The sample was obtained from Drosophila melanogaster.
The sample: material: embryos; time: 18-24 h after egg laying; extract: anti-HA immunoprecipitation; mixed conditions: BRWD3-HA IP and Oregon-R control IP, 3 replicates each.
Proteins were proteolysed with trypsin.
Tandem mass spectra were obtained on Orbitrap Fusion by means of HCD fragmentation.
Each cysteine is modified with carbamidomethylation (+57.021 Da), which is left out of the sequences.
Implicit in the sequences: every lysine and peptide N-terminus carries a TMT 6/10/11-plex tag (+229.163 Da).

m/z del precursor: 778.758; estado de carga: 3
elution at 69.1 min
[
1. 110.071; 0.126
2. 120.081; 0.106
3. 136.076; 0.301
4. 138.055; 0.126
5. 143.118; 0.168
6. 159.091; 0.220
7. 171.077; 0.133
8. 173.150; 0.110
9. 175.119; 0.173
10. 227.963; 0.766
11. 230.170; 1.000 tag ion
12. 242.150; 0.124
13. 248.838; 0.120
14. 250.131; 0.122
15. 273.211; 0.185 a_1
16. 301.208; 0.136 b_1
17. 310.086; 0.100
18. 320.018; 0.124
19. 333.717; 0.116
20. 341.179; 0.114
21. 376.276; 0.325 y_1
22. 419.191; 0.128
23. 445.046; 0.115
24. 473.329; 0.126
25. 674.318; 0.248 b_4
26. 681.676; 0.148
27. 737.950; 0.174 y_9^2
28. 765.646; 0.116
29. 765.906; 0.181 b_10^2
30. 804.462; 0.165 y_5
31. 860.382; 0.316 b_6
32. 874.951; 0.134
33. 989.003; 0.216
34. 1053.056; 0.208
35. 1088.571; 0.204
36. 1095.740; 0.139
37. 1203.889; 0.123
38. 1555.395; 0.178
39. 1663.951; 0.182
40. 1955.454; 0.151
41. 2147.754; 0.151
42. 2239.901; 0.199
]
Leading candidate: AEEDADLAKELEEGK
Confidence in the match: highly likely
Other candidates: none found
Chemical formula: C92[13C]12H171N20[15N]3O36
Explained intensity: 33%
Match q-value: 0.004
Order taken from the database: E2-D4, A5-D6, L7-E10, L11-G14